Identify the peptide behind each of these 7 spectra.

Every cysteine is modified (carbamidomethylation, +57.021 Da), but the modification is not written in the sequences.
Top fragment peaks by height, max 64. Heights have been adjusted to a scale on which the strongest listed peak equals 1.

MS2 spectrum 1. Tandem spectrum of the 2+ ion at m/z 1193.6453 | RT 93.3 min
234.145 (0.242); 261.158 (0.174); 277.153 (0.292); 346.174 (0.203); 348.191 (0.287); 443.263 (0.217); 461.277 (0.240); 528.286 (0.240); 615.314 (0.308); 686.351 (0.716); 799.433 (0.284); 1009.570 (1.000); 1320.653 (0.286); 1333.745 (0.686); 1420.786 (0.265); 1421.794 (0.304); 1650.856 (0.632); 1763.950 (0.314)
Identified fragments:
234.145,y2 +SK
528.286,y4 +FF
615.314,y5 +S
686.351,y6 +A
799.433,y7 +L
1009.570,y9 +PL
1333.745,y12 +PLN
1420.786,y13 +S
277.153,b2 +LY
346.174,b3-H2O
261.158,FL internal
348.191,SFL internal
461.277,SFLL internal
1421.794,y13 M+1
Best match: LYSFLLNDSPLNPLLASFFSK
Match confidence: high
Runners-up: none
Theoretical neutral mass: 2385.2620 Da | Protein match: Serine/threonine-protein phosphatase 6 regulatory subunit 3 (PPP6R3, Q5H9R7)

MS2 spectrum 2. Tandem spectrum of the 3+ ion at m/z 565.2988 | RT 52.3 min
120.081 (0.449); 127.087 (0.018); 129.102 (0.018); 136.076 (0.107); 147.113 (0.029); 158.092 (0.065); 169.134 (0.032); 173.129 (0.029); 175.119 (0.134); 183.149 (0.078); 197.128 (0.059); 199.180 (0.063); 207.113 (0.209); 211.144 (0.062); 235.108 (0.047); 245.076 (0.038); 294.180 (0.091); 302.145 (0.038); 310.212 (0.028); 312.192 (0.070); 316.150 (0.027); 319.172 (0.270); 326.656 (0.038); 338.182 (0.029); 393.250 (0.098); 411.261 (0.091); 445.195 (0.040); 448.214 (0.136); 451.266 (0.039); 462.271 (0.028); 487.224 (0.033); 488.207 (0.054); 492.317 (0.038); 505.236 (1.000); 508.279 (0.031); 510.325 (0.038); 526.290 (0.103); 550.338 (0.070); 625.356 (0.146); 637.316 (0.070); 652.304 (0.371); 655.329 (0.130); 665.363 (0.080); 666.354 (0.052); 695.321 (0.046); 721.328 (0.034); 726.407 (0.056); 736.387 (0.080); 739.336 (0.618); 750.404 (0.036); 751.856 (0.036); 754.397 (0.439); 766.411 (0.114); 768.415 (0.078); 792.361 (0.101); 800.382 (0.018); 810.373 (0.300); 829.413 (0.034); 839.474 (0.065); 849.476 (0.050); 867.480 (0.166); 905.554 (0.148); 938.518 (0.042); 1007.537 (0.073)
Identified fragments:
175.119,y1 +R
338.182,y2 +Y
451.266,y3 +L
550.338,y4 +V
665.363,y5 +D
766.411,y6 +T
666.354,b7
829.413,b8 +Y
158.092,y1-NH3
127.087,a2
136.076,imm(Y)
Best match: GPPITEAYVTDVLYR
Match confidence: high
Runners-up: none
Theoretical neutral mass: 1692.8723 Da | Protein match: Serine/threonine-protein kinase SMG1 (SMG1, Q96Q15)

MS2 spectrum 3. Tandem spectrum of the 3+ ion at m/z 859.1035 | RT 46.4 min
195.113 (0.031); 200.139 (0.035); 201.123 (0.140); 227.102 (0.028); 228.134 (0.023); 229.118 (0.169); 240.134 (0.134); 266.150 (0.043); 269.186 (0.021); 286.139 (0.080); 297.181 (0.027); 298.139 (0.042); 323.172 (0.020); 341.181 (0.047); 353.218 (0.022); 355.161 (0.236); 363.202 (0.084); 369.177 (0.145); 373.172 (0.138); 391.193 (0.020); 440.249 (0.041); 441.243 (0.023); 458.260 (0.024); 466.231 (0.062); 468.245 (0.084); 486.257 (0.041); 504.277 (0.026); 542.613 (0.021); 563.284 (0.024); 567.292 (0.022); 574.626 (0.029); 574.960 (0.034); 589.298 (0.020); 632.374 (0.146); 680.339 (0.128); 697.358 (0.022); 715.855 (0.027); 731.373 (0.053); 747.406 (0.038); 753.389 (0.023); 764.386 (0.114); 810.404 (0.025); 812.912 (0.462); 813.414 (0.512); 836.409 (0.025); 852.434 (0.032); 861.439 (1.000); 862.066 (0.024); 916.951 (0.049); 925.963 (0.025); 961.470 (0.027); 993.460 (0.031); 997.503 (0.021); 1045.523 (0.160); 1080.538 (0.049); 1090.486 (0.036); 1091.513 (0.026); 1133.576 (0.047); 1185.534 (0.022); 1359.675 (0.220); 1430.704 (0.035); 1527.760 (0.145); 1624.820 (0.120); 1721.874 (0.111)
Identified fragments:
391.193,y3 +SER
504.277,y4 +L
632.374,y5 +K
747.406,y6 +D
1133.576,y10
567.292,y10 2+
1359.675,y12 +PE
680.339,y12 2+
1430.704,y13 +A
715.855,y13 2+
1527.760,y14 +P
764.386,y14 2+
1624.820,y15 +P
812.912,y15 2+
1721.874,y16 +P
861.439,y16 2+
925.963,y17 2+ +E
961.470,y18 2+ +A
1045.523,y20 2+ +PA
229.118,b2 +DL
286.139,b3 +G
373.172,b4 +S
486.257,b5 +L
852.434,y16-H2O 2+
916.951,y17-H2O 2+
355.161,b4-H2O
468.245,b5-H2O
836.409,b9-H2O
201.123,a2
458.260,a5
195.113,PP internal
227.102,EP internal
240.134,PAA internal
266.150,PPA internal
298.139,AEP internal
353.218,LPAA internal
363.202,PPPA internal
369.177,PAAE internal
466.231,PAAEP internal
563.284,PAAEPP internal
589.298,PPPAPE internal
813.414,y15 2+ M+1
Best match: DLGSLPAAEPPPAPESGLEDKLSER
Match confidence: very high
Runners-up: none
Theoretical neutral mass: 2574.2813 Da | Protein match: TATA box-binding protein-associated factor RNA polymerase I subunit C (TAF1C, Q15572)

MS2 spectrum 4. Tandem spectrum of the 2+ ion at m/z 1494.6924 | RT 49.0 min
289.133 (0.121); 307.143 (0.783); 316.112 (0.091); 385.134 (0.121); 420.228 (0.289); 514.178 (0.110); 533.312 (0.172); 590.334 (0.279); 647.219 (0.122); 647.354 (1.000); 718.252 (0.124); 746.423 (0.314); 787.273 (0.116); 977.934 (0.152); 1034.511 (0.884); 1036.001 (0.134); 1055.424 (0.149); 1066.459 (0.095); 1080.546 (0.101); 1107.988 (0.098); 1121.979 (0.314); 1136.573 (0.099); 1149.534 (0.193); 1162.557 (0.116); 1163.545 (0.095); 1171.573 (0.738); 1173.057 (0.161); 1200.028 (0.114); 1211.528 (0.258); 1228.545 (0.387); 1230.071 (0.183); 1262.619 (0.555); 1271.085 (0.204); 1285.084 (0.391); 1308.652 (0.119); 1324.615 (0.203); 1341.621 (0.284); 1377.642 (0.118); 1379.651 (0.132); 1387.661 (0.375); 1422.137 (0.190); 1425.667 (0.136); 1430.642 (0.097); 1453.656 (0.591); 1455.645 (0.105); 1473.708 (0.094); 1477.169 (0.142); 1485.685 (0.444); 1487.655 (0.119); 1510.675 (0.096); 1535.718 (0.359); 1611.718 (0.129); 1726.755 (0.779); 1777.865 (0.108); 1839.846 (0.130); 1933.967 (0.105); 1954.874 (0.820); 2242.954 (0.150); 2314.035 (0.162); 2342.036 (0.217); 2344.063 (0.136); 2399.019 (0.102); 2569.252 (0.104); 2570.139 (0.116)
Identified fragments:
307.143,y2 +CK
420.228,y3 +I
533.312,y4 +L
590.334,y5 +G
647.354,y6 +G
746.423,y7 +V
1034.511,y9 +CQ
1149.534,y10 +D
1262.619,y11 +L
1377.642,y12 +D
1535.718,y14 +GT
1777.865,y16 +LE
1933.967,y17 +R
1036.001,y18 2+ +H
1171.573,y21 2+ +ASI
1387.661,y25 2+
316.112,b3 +(ac)-GDT
647.219,b6 +SED
718.252,b7 +A
1055.424,b10 +SIH
1211.528,b11 +R
1324.615,b12 +L
1453.656,b13 +E
1510.675,b14 +G
1611.718,b15 +T
1726.755,b16 +D
1839.846,b17 +L
1954.874,b18 +D
977.934,b18 2+
2242.954,b20 +CQ
1121.979,b20 2+
2342.036,b21 +V
2399.019,b22 +G
1200.028,b22 2+
1228.545,b23 2+ +G
1285.084,b24 2+ +L
1341.621,b25 2+ +I
289.133,y2-H2O
385.134,b4-H2O
514.178,b5-H2O
787.273,b8-H2O
1425.667,a13
2314.035,a21
1485.685,prec-H2O 2+
Best match: (ac)-GDTSEDASIHRLEGTDLDCQVGGLICK
Match confidence: very high
Runners-up: none
Theoretical neutral mass: 2987.3601 Da | Protein match: Pre-mRNA-splicing factor ATP-dependent RNA helicase PRP16 (DHX38, Q92620)

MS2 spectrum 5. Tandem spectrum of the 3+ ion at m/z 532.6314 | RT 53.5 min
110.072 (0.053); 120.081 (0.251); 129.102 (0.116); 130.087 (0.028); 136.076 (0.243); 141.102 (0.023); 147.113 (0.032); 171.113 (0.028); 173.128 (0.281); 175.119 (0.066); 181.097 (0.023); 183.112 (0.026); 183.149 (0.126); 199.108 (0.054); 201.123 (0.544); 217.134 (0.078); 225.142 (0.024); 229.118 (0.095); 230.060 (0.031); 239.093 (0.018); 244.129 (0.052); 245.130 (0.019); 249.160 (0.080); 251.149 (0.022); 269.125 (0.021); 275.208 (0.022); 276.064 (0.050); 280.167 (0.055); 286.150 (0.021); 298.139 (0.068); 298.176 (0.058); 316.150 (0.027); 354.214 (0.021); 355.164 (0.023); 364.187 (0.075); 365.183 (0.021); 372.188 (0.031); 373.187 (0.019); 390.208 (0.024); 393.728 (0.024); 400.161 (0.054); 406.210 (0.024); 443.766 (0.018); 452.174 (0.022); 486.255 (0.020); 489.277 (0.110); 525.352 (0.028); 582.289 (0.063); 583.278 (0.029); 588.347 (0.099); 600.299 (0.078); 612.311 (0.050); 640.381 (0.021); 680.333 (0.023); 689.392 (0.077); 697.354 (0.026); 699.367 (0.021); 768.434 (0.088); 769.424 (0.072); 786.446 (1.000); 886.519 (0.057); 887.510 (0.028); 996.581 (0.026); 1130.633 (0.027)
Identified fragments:
175.119,y1 +R
390.208,y4 +SGA
489.277,y5 +V
588.347,y6 +V
689.392,y7 +T
786.446,y8 +P
393.728,y8 2+
996.581,y10 +PI
229.118,b2 +DL
316.150,b3 +S
486.255,b5 +IG
600.299,b6 +N
697.354,b7 +P
286.150,y3-NH3
373.187,y4-NH3
768.434,y8-H2O
769.424,y8-NH3
298.139,b3-H2O
582.289,b6-H2O
583.278,b6-NH3
201.123,a2
171.113,IG internal
181.097,PT-H2O internal
199.108,PT internal
244.129,VSG internal
269.125,GNP internal
280.167,PTV-H2O internal
298.176,PTV internal
372.188,SIGN internal
245.130,VSG internal M+1
Best match: DLSIGNPIPTVVSGAR
Match confidence: very high
Runners-up: none
Theoretical neutral mass: 1594.8679 Da | Protein match: SR-related and CTD-associated factor 4 (SCAF4, O95104)

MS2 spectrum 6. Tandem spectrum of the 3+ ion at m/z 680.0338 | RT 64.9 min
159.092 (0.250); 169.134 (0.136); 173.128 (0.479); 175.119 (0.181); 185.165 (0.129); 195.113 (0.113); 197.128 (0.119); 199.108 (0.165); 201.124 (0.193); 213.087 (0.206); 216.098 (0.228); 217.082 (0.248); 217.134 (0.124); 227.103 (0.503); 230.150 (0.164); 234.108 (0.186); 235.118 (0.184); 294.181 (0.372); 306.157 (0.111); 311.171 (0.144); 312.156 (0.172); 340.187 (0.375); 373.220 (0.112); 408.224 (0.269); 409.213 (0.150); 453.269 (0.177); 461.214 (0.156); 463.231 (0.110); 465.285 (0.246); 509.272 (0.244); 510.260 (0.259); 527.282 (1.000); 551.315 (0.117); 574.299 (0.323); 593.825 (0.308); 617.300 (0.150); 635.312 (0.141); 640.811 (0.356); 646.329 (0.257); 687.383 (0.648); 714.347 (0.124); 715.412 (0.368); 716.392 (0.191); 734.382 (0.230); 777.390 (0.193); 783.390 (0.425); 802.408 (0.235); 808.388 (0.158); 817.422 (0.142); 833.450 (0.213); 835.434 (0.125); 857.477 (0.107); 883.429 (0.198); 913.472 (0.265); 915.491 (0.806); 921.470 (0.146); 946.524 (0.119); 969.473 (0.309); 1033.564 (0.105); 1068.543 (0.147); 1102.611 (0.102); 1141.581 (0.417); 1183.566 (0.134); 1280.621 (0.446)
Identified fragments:
234.108,y2 +NT
527.282,y5 +PPV
463.231,b4
802.408,b7 +PEL
915.491,b8 +L
1141.581,b10 +PE
216.098,y2-H2O
217.082,y2-NH3
509.272,y5-H2O
510.260,y5-NH3
201.124,a2
294.181,PPV internal
311.171,PVN internal
340.187,PEL internal
408.224,PPVN internal
453.269,PELL internal
461.214,PHPE internal
574.299,PHPEL internal
687.383,PHPELL internal
Best match: LDPHPELLPELGSLPPVNT
Match confidence: high
Runners-up: none
Theoretical neutral mass: 2037.0783 Da | Protein match: Histone-lysine N-methyltransferase EHMT2 (EHMT2, Q96KQ7)

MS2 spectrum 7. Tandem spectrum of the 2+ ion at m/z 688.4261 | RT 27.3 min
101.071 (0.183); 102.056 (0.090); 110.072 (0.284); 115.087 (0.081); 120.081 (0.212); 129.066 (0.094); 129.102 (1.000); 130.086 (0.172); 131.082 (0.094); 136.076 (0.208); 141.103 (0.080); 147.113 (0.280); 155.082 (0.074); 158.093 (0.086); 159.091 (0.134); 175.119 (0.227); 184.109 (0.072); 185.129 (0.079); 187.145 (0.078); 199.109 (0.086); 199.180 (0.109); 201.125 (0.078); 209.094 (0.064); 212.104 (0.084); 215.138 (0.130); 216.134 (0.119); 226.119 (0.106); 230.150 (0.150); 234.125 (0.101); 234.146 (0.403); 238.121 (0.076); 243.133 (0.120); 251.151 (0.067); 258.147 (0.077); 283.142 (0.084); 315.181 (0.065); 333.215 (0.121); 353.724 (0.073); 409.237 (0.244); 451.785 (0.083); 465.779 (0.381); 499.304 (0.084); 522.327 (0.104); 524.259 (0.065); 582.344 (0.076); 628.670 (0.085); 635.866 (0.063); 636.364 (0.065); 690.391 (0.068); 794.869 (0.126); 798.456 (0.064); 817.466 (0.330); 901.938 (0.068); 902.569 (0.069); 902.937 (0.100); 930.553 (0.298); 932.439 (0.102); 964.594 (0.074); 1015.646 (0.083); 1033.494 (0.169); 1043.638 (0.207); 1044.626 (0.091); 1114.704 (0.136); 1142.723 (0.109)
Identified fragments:
147.113,y1 +K
234.146,y2 +S
333.215,y3 +V
817.466,b8
409.237,b8 2+
930.553,b9 +L
465.779,b9 2+
1043.638,b10 +L
522.327,b10 2+
1142.723,b11 +V
129.102,y1-H2O
130.086,y1-NH3
216.134,y2-H2O
1015.646,a10
226.119,APG internal
283.142,PGQ internal
101.071,imm(Q)
Best match: LPRPAPGQLLVSK
Match confidence: high
Runners-up: none
Theoretical neutral mass: 1374.8347 Da | Protein match: Kinesin-like protein KIF7 (KIF7, Q2M1P5)

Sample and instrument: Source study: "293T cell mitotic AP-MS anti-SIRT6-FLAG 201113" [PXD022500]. Sample source (organism): Homo sapiens. Sample conditions: strain: HEK293T; material: cells; treatment: paclitaxel (mitotic arrest); time: mitosis; medium: DMEM with 10% fetal bovine serum; extract: anti-FLAG immunoprecipitation, in-gel digest. Digest: trypsin. Acquired on Q Exactive HF with HCD.